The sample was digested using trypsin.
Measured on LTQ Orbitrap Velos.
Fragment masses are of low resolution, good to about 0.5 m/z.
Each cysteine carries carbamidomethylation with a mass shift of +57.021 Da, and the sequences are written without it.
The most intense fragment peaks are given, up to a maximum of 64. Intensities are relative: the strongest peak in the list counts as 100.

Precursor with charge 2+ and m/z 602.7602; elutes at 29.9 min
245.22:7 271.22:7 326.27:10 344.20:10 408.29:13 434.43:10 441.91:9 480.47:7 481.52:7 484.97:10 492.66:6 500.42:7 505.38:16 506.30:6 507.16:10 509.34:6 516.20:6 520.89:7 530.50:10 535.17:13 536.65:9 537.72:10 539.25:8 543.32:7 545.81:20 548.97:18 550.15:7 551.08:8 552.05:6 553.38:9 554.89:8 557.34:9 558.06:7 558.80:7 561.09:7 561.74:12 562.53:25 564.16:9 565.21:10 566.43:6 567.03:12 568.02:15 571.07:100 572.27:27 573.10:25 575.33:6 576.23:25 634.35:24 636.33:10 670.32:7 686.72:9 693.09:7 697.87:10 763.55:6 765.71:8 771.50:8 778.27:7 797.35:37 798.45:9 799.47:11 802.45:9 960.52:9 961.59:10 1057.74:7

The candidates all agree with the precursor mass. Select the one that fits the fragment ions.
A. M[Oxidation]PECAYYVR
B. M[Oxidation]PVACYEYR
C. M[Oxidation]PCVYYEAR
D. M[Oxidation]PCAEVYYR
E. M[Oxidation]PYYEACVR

(E)

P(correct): 99%
Peak identities: 571.07 = b4+; 797.35 = y6+; 634.35 = y5+; 505.38 = y4+; 408.29 = b3+; 434.43 = y3+; 960.52 = y7+; 798.45 = y6+ 13C; 553.38 = b4-H2O+; 771.50 = b6+; 543.32 = a4+; 245.22 = b2+; 506.30 = y4+ 13C